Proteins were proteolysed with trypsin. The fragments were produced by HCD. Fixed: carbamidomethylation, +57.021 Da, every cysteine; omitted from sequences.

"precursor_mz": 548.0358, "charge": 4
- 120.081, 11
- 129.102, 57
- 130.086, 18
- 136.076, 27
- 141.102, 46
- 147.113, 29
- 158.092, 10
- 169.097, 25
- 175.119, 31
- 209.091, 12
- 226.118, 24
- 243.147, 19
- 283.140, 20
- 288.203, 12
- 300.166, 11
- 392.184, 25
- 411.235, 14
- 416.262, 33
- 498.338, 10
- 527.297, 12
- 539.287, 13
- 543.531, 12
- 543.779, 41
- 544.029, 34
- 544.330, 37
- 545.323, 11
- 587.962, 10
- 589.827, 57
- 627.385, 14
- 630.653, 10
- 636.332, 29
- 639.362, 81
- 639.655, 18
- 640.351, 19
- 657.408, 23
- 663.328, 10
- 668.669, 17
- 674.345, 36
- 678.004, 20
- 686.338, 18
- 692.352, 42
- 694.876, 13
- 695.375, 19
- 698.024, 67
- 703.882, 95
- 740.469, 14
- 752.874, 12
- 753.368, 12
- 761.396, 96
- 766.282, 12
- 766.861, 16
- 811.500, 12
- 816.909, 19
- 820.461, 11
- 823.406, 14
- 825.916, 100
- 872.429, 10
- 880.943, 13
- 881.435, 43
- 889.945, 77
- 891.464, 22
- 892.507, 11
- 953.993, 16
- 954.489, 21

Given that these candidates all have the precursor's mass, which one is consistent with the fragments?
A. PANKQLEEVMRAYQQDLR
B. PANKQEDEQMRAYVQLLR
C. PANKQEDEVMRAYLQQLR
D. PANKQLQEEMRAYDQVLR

The peptide is PANKQEDEVMRAYLQQLR (C). In terms of matched b and y ions, the counts are 12 for A, 16 for B, 21 for C and 13 for D.

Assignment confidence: very strong, 99%
Peaks accounted for: 175.119 -> y1 | 288.203 -> y2 | 416.262 -> y3 | 657.408 -> y5 | 820.461 -> y6 | 589.827 -> y9^2+ | 639.362 -> y10^2+ | 703.882 -> y11^2+ | 761.396 -> y12^2+ | 825.916 -> y13^2+ | 889.945 -> y14^2+ | 953.993 -> y15^2+ | 636.332 -> y15^3+ | 674.345 -> y16^3+ | 698.024 -> y17^3+ | 169.097 -> b2 | 283.140 -> b3 | 411.235 -> b4 | 392.184 -> b7^2+ | 766.861 -> b13^2+ | 823.406 -> b14^2+ | 158.092 -> y1-NH3 | 527.297 -> y4-NH3 | 694.876 -> y11-H2O^2+ | 695.375 -> y11-NH3^2+ | 816.909 -> y13-H2O^2+ | 880.943 -> y14-H2O^2+ | 881.435 -> y14-NH3^2+ | 141.102 -> a2 | 543.531 -> precursor-H2O^4+ | 543.779 -> precursor-NH3^4+ | 243.147 -> internal-NK | 136.076 -> immonium Y | 544.029 -> precursor-NH3^4+ iso1 | 954.489 -> y15^2+ iso1